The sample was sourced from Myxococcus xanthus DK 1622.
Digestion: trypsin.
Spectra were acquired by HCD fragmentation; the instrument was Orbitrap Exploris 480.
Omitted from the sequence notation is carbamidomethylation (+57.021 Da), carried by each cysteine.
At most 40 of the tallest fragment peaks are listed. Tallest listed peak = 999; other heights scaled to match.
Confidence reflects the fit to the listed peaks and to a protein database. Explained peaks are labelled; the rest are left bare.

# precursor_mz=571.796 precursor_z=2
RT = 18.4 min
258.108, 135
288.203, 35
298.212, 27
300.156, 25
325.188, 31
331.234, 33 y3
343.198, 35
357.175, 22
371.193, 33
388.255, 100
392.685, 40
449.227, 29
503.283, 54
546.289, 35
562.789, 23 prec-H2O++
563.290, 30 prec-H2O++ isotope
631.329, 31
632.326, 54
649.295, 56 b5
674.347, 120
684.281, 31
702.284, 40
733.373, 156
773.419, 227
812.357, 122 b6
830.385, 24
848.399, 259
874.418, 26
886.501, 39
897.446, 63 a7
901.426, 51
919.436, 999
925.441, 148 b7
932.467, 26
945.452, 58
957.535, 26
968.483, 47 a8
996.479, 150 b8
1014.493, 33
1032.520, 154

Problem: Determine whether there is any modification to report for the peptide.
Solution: No, there is none to report.

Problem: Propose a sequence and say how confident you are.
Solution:
- FSREEYLAK - 0.98

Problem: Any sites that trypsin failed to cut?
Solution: 1; cleavage was missed after R3.

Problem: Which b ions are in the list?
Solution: b5, b6, b7 and b8.

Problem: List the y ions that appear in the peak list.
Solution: y3.